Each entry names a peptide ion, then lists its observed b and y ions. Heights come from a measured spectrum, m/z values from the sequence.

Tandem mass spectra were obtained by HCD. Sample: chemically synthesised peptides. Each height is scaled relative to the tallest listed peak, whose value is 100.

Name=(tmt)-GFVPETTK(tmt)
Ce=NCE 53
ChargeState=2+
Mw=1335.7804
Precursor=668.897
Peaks
Mz 287.192 Int 100 "b1"
Mz 376.276 Int 10 "y1"
Mz 434.260 Int 52 "b2"
Mz 477.323 Int 5 "y2"
Mz 533.328 Int 8 "b3"
Mz 578.371 Int 4 "y3"
Mz 707.414 Int 1 "y4"
Mz 804.466 Int 2 "y5"

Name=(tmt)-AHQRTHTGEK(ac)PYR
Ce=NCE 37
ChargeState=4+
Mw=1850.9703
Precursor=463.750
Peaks
Mz 175.119 Int 33 "y1"
Mz 218.121 Int 9 "y3(2+)"
Mz 219.637 Int 3 "b2(2+)"
Mz 301.207 Int 7 "b1"
Mz 320.849 Int 5 "b6(3+)"
Mz 338.182 Int 20 "y2"
Mz 361.717 Int 7 "b4(2+)"
Mz 373.539 Int 7 "b8(3+)"
Mz 412.240 Int 9 "b5(2+)"
Mz 416.553 Int 3 "b9(3+)"
Mz 435.235 Int 100 "y3"
Mz 438.266 Int 5 "b2"
Mz 473.255 Int 6 "b10(3+)"
Mz 480.770 Int 23 "b6(2+)"
Mz 559.804 Int 11 "b8(2+)"
Mz 605.341 Int 19 "y4"
Mz 624.326 Int 31 "b9(2+)"
Mz 734.383 Int 11 "y5"
Mz 791.405 Int 15 "y6"
Mz 892.452 Int 3 "y7"

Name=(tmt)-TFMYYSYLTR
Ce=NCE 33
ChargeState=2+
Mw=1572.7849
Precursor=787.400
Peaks
Mz 175.119 Int 100 "y1"
Mz 276.167 Int 15 "y2"
Mz 331.218 Int 81 "b1"
Mz 389.251 Int 9 "y3"
Mz 478.286 Int 76 "b2"
Mz 552.314 Int 10 "y4"
Mz 609.327 Int 51 "b3"
Mz 639.346 Int 16 "y5"
Mz 772.390 Int 74 "b4"
Mz 802.409 Int 29 "y6"
Mz 935.453 Int 28 "b5"
Mz 965.473 Int 30 "y7"
Mz 1022.485 Int 44 "b6"
Mz 1096.513 Int 30 "y8"
Mz 1185.549 Int 27 "b7"
Mz 1243.582 Int 46 "y9"
Mz 1298.633 Int 15 "b8"
Mz 1399.681 Int 13 "b9"

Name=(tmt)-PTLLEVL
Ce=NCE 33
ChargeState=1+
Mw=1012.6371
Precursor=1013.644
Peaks
Mz 327.223 Int 1 "b1"
Mz 428.271 Int 34 "b2"
Mz 541.355 Int 61 "b3"
Mz 654.439 Int 55 "b4"
Mz 783.481 Int 100 "b5"
Mz 882.550 Int 38 "b6"

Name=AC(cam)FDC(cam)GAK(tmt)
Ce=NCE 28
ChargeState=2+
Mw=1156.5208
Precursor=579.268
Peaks
Mz 232.075 Int 100 "b2"
Mz 332.686 Int 28 "y4(2+)"
Mz 376.276 Int 53 "y1"
Mz 379.143 Int 15 "b3"
Mz 447.313 Int 30 "y2"
Mz 463.734 Int 39 "y6(2+)"
Mz 494.170 Int 24 "b4"
Mz 504.334 Int 88 "y3"
Mz 543.749 Int 25 "y7(2+)"
Mz 654.201 Int 10 "b5"
Mz 664.365 Int 67 "y4"
Mz 711.223 Int 4 "b6"
Mz 779.392 Int 75 "y5"
Mz 782.260 Int 6 "b7"
Mz 926.460 Int 73 "y6"

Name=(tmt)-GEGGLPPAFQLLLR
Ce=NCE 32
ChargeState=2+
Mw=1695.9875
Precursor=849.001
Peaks
Mz 175.119 Int 27 "y1"
Mz 287.192 Int 9 "b1"
Mz 288.203 Int 3 "y2"
Mz 401.287 Int 4 "y3"
Mz 416.234 Int 22 "b2"
Mz 473.256 Int 5 "b3"
Mz 527.824 Int 4 "y9(2+)"
Mz 530.277 Int 21 "b4"
Mz 642.430 Int 2 "y5"
Mz 643.361 Int 100 "b5"
Mz 740.414 Int 5 "b6"
Mz 789.498 Int 3 "y6"
Mz 908.504 Int 11 "b8"
Mz 957.588 Int 8 "y8"
Mz 1054.641 Int 82 "y9"
Mz 1167.725 Int 5 "y10"
Mz 1183.631 Int 7 "b10"
Mz 1224.746 Int 3 "y11"
Mz 1281.768 Int 15 "y12"
Mz 1296.715 Int 5 "b11"
Mz 1409.799 Int 6 "b12"
Mz 1410.810 Int 9 "y13"

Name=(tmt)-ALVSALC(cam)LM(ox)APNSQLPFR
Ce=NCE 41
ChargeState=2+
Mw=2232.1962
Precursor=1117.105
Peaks
Mz 175.119 Int 16 "y1"
Mz 301.207 Int 100 "b1"
Mz 322.187 Int 2 "y2"
Mz 414.291 Int 90 "b2"
Mz 419.240 Int 20 "y3"
Mz 513.360 Int 47 "b3"
Mz 532.324 Int 9 "y4"
Mz 600.392 Int 40 "b4"
Mz 660.383 Int 5 "y5"
Mz 671.429 Int 33 "b5"
Mz 747.415 Int 4 "y6"
Mz 784.513 Int 22 "b6"
Mz 861.458 Int 2 "y7"
Mz 944.544 Int 12 "b7"
Mz 958.510 Int 14 "y8"
Mz 1029.548 Int 9 "y9"
Mz 1057.628 Int 4 "b8"

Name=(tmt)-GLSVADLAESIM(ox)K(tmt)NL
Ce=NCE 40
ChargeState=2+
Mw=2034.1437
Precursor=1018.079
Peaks
Mz 287.192 Int 34 "b1"
Mz 400.276 Int 41 "b2"
Mz 487.308 Int 63 "b3"
Mz 586.376 Int 31 "b4"
Mz 603.403 Int 17 "y3"
Mz 657.413 Int 22 "b5"
Mz 772.440 Int 100 "b6"
Mz 885.524 Int 30 "b7"
Mz 956.561 Int 26 "b8"
Mz 1085.604 Int 19 "b9"
Mz 1172.636 Int 12 "b10"
Mz 1285.720 Int 3 "b11"

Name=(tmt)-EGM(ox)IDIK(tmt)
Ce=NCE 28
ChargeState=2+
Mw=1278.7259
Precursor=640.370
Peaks
Mz 359.213 Int 23 "b1"
Mz 376.276 Int 20 "y1"
Mz 416.234 Int 4 "b2"
Mz 489.360 Int 100 "y2"
Mz 563.270 Int 7 "b3"
Mz 604.387 Int 14 "y3"
Mz 676.354 Int 3 "b4"
Mz 717.471 Int 9 "y4"
Mz 791.381 Int 53 "b5"
Mz 904.465 Int 7 "b6"
Mz 921.528 Int 5 "y6"